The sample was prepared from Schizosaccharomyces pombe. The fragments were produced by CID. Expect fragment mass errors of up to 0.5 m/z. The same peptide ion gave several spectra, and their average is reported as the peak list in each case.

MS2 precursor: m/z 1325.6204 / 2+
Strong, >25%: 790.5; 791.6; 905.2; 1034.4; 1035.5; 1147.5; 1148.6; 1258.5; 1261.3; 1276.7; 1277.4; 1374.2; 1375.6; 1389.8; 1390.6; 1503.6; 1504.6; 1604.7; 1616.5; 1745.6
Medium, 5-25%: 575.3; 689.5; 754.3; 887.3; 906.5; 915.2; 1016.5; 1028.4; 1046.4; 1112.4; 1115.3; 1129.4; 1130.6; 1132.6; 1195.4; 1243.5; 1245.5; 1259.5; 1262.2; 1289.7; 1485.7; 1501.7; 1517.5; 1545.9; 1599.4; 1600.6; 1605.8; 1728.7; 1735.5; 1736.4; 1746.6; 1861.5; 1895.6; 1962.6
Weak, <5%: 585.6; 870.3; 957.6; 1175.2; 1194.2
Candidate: IEAQLAEC(cam)MSQLELEDTNTDALR 0.99
Mods: carbamidomethylation on C8
Chemical formula: C108H180N30O43S2
Species: Schizosaccharomyces pombe
Residues whose order the peaks leave open: I1-E7, T19-R23
Fragment assignments: 1147.5: y10, 905.2: y8, 1034.4: y9, 1389.8: y12, 1276.7: y11, 1745.6: b15, 1604.7: y14, 1261.3: b11, 1503.6: b13, 1616.5: b14, 1148.6: y10 isotope, 790.5: y7, 1504.6: b13 isotope, 1035.5: y9 isotope, 1258.5: y11-H2O, 1746.6: b15 isotope, 1895.6: y16, 1517.5: y13, 689.5: y6, 1605.8: y14 isotope, 1262.2: b11 isotope, 1016.5: y9-H2O, 1259.5: y11-H2O isotope, 1046.4: b9, 887.3: a8 or y8-H2O, 1485.7: b13-H2O, 1736.4: y15 isotope, 1735.5: y15, 1243.5: b11-H2O, 1028.4: b9-H2O, 1728.7: b15-NH3, 1115.3: b10-H2O, 1130.6: y10-NH3, 575.3: y5, 1129.4: y10-H2O, 915.2: b8